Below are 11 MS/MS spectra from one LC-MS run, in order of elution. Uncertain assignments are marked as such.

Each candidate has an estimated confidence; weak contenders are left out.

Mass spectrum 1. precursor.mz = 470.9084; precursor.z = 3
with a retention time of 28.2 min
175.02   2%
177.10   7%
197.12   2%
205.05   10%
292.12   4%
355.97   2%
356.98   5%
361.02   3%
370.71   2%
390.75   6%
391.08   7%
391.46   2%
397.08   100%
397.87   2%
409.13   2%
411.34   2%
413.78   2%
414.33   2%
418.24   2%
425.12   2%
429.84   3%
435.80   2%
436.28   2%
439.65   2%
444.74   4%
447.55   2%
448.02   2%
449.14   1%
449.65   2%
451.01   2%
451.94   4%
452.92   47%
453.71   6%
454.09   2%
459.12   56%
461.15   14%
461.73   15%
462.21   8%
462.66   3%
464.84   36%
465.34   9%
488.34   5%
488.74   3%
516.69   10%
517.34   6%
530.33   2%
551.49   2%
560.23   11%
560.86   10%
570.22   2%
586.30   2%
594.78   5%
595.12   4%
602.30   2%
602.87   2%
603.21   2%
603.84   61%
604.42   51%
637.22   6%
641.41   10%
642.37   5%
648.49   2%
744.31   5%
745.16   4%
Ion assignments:
444.74 → y9^2
516.69 → y11^2 +GS
560.23 → y12^2 +S
603.84 → y13^2 +S
205.05 → b2 +GF
292.12 → b3 +S
397.08 → b9^2
177.10 → a2
464.84 → p-H2O^3
Top hit: GFSSGSAVVSGGSRR
Probability: 95%
Matched intensity: 41% | Species: Homo sapiens

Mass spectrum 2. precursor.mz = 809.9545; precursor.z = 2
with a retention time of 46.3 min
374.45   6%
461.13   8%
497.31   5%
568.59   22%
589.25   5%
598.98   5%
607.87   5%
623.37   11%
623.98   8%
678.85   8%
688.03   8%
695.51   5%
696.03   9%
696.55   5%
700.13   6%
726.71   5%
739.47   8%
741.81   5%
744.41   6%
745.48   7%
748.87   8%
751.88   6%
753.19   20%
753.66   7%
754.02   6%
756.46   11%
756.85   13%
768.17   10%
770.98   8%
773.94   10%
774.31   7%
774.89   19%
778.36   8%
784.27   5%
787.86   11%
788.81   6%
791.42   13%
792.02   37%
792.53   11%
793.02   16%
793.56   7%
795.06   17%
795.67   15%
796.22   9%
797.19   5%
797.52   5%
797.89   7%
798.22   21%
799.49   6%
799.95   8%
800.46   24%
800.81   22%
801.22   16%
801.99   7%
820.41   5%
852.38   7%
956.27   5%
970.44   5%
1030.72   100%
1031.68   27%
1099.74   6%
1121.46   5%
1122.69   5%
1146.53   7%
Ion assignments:
820.41 → y7
1030.72 → y9 +PL
688.03 → y12^2 +ESK
744.41 → y13^2 +I
461.13 → b4
589.25 → b5 +K
799.49 → b7 +PL
623.37 → y11^2 or b11^2
800.81 → p-H2O^2
1031.68 → y9 isotope
Top hit: MIESKPLYVAIAQR
Probability: 99%
Matched intensity: 27% | Species: Arabidopsis thaliana

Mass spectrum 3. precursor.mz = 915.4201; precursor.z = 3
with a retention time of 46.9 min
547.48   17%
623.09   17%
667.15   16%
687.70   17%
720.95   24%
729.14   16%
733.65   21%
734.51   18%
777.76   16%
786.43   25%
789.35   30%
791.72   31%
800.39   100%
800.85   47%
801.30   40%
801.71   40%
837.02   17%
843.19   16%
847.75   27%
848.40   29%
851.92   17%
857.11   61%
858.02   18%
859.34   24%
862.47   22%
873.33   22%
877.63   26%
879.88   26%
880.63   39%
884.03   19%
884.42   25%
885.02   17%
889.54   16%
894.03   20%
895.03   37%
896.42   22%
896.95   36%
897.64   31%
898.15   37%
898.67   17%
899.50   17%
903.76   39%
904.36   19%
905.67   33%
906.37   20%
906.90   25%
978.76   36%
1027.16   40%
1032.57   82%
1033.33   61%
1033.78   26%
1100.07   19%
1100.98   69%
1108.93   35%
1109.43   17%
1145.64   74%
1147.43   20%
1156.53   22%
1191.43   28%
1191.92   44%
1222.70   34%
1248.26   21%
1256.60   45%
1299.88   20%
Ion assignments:
547.48 → y5
789.35 → y7 +QN
1032.57 → y9 +NE
1145.64 → y10 +I
623.09 → y11^2 +V
896.95 → y16^2
1027.16 → y18^2 +ME
1108.93 → y19^2 +Y
1222.70 → y21^2 +DL
800.39 → b14^2
857.11 → b15^2 +I
978.76 → b17^2 +NE
1191.92 → b21^2
Top hit: EGNDLYMEM(+15.99)KESGVINEQNLAESK
Probability: 40%
Close rivals: EGNDLYMEM(+15.99)KESGVINEQNIAESK 40%; EGNDLYM(+15.99)EMKESGVINEQNLAESK 10%

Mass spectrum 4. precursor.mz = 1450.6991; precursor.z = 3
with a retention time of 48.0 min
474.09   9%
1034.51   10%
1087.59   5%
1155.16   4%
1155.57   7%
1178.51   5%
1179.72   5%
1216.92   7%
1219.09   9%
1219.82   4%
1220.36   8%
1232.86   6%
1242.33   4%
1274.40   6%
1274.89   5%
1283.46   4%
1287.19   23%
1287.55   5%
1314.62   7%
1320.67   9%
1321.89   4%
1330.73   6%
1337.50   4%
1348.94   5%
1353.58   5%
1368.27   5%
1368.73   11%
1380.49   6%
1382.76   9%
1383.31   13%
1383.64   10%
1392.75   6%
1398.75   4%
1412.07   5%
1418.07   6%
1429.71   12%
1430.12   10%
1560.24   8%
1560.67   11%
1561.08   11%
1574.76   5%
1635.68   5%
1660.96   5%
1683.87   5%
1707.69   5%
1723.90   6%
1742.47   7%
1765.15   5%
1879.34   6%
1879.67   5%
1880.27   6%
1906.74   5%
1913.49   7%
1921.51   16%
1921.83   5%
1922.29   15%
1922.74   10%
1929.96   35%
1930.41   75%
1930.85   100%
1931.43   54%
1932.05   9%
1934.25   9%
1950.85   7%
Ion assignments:
1034.51 → y18^2
1155.16 → y20^2 +LQ
1219.09 → y21^2 +Q
1283.46 → y22^2 +Q
1382.76 → y24^2 +AQ
1560.67 → y27^2 +NLQ
1930.41 → y33^2
1287.19 → y33^3
1368.27 → y36^3 +SGV
1287.55 → y12-H2O
474.09 → b5-H2O
Top hit: TM(+15.99)SGVPTNTYYNLQAQQQLQLQHQQQQQQAQQAAGGYR
Probability: 60%
Close rivals: none of these 40%

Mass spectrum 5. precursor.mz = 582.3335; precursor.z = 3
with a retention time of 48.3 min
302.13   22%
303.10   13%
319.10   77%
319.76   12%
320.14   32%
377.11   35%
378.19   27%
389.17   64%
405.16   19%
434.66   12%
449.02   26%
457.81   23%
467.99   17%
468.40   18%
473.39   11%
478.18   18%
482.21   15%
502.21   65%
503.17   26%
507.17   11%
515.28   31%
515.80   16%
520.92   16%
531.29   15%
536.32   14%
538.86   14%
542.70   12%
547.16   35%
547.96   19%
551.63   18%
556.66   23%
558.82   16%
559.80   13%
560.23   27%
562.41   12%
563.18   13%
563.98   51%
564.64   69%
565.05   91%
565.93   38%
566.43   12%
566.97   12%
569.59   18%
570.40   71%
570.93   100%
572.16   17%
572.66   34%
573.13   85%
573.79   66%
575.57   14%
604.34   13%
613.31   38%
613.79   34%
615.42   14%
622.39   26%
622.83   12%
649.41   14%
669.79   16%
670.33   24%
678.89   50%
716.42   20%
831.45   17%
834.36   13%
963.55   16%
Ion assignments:
389.17 → y3 +NQK
502.21 → y4 +L
716.42 → y6 +TI
831.45 → y7 +D
565.05 → y10^2 +IAI
457.81 → b9^2
515.28 → b10^2 +D
622.39 → b12^2 +TI
678.89 → b13^2 +L
615.42 → y5 or y11^2
503.17 → y4 isotope
Top hit: QTGKTTIAIDTILNQK
Probability: 90%
Matched intensity: 23%

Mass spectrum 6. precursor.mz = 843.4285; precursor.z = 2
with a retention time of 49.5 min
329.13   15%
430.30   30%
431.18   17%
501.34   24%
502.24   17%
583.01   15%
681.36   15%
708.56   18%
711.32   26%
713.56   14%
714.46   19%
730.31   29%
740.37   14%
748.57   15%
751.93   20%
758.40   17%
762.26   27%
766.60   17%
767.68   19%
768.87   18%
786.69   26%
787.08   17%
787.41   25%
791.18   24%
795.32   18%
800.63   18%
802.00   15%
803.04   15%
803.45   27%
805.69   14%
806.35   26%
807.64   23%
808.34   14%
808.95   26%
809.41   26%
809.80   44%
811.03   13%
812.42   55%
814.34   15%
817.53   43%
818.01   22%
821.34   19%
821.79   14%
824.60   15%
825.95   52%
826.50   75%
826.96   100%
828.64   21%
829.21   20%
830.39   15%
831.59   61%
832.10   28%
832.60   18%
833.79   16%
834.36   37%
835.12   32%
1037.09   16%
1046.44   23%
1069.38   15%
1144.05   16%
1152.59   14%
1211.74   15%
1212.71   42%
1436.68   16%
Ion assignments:
329.13 → y3 +PGR
430.30 → y4 +T
501.34 → y5 +A
713.56 → y7 +LV
826.96 → y8 +I
1211.74 → y11 +PC(+57.02)Q
1436.68 → b13-H2O
834.36 → p-H2O^2
Top hit: MQTNPC(+57.02)QILVATPGR
Probability: 90%
Matched intensity: 16%

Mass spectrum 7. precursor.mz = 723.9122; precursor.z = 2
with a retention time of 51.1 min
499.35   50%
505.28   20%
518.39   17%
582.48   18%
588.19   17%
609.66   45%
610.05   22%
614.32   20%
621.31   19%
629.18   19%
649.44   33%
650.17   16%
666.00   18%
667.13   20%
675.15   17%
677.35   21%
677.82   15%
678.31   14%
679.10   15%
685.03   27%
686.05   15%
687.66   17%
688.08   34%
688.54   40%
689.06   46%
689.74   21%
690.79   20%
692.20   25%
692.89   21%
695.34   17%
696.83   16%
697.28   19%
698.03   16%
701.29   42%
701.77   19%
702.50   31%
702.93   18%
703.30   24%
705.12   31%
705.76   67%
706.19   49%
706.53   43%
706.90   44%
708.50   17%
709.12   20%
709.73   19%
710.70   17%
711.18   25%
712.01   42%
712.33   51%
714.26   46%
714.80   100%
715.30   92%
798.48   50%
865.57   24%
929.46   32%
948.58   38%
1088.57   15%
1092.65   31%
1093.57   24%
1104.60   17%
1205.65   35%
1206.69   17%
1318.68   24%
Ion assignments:
499.35 → y5
614.32 → y6 +D
798.48 → y8 +AI
929.46 → y9 +M
1092.65 → y10 +Y
1205.65 → y11 +L
1318.68 → y12 +L
518.39 → b4
649.44 → b5 +M
948.58 → b8 +AID
1104.60 → b10 +GV
714.80 → p-H2O^2
1093.57 → y10 isotope
1206.69 → y11 isotope
Top hit: KLLYMAIDGVAPR
Probability: 99%
Matched intensity: 26%

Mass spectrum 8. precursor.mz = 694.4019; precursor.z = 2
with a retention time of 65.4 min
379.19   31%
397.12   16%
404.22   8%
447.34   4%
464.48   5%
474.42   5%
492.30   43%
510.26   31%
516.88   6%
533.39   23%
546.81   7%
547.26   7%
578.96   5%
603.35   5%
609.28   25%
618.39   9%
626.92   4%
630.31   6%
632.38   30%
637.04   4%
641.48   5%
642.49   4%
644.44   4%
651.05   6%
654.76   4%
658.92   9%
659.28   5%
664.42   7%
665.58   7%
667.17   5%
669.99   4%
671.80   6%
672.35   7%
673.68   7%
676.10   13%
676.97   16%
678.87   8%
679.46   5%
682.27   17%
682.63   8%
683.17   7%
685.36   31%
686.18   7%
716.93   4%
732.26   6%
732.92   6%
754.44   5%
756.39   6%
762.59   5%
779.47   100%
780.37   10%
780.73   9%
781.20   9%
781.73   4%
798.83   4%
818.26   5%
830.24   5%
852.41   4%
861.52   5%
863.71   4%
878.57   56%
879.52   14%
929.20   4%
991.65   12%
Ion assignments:
404.22 → y3 +TKR
533.39 → y4 +E
632.38 → y5 +V
779.47 → y6 +F
878.57 → y7 +V
991.65 → y8 +L
397.12 → b4
510.26 → b5 +L
609.28 → b6 +V
756.39 → b7 +F
861.52 → y7-NH3
379.19 → b4-H2O
492.30 → b5-H2O
685.36 → p-H2O^2
780.37 → y6 isotope
879.52 → y7 isotope
Top hit: (-17.03)-QALTLVFVETKR
Probability: 99%
Matched intensity: 60%

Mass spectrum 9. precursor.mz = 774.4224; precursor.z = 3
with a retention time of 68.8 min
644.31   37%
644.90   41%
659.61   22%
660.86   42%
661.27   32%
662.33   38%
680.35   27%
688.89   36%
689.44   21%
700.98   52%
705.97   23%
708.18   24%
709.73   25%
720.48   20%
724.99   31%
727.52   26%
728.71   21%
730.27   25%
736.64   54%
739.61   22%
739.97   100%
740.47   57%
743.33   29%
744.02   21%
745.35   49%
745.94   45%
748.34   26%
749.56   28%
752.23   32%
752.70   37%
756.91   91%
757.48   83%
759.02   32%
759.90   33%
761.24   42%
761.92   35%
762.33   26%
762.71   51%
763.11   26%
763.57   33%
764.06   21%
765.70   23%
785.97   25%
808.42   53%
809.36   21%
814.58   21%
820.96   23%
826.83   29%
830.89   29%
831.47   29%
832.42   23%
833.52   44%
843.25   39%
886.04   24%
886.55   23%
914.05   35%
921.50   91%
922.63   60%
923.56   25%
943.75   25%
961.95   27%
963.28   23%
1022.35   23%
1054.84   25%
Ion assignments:
661.27 → y6
808.42 → y7 +F
921.50 → y8 +L
688.89 → y13^2
745.35 → y14^2 +I
662.33 → b6
700.98 → b14^2
757.48 → b15^2 +L
830.89 → b16^2 or y16^2
809.36 → y7 isotope
922.63 → y8 isotope
Top hit: IYGQTVGIIGNNGILFNESALK
Probability: 90%
Matched intensity: 24%

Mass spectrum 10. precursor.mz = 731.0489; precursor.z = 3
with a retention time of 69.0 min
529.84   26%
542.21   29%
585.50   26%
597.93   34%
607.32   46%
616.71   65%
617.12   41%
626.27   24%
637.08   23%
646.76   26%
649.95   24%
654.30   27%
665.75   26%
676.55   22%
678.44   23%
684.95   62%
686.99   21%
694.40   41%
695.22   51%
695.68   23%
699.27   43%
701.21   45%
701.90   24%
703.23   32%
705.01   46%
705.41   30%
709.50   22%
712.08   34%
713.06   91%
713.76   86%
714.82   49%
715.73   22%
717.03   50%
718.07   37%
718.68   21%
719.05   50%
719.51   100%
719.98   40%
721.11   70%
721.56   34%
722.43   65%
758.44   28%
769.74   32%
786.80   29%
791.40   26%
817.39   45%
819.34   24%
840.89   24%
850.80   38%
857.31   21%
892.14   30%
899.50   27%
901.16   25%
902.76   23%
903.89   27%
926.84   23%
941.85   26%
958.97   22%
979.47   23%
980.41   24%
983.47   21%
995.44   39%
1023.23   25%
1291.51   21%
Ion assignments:
607.32 → y5
979.47 → y8 +QML
676.55 → y12^2
902.76 → y17^2
958.97 → y18^2 +L
857.31 → b16^2
901.16 → b17^2 +S
1023.23 → b19^2 +MI
626.27 → b6-H2O
Top hit: C(+57.02)NLAGKPVVTATQMLESMIK
Probability: 90%
Matched intensity: 10%

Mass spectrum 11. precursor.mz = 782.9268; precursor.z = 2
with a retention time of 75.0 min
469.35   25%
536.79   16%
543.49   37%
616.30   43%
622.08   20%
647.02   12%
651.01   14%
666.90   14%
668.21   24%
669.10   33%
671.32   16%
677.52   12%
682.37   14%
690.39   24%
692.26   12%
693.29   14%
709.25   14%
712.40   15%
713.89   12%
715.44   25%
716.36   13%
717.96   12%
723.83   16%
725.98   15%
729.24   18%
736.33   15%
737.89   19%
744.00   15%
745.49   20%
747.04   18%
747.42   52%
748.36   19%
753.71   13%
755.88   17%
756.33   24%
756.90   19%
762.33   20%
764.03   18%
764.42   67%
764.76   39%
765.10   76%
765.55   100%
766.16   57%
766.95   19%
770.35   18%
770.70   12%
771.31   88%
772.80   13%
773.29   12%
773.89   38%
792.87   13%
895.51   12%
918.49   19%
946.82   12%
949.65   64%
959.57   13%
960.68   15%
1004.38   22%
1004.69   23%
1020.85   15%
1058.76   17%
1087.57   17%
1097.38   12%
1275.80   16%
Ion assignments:
543.49 → y5
690.39 → y6 +F
949.65 → y9 +SAT
469.35 → b4
616.30 → b5 +F
756.33 → b7-H2O
773.89 → p-H2O^2
Top hit: (-17.03)-QILMFSATFPVTVK
Probability: 90%
Matched intensity: 16%

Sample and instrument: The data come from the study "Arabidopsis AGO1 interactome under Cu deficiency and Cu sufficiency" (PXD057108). The sample originates from Arabidopsis thaliana. The study searches for proteins interacting with ARGONAUTE 1 (AGO1) in Arabidopsis seedlings grown under copper deficiency or copper sufficiency. Twin-Strep-tagged AGO1 complexes from independent transgenic lines were affinity purified and identified by tandem MS, with a TST-GFP line as a control for nonspecific binding. Digestion protease: trypsin. The peptide ions were fragmented by CID; the mass spectrometer was Orbitrap Fusion. Low-resolution MS/MS; allow 0.5 m/z on fragment masses.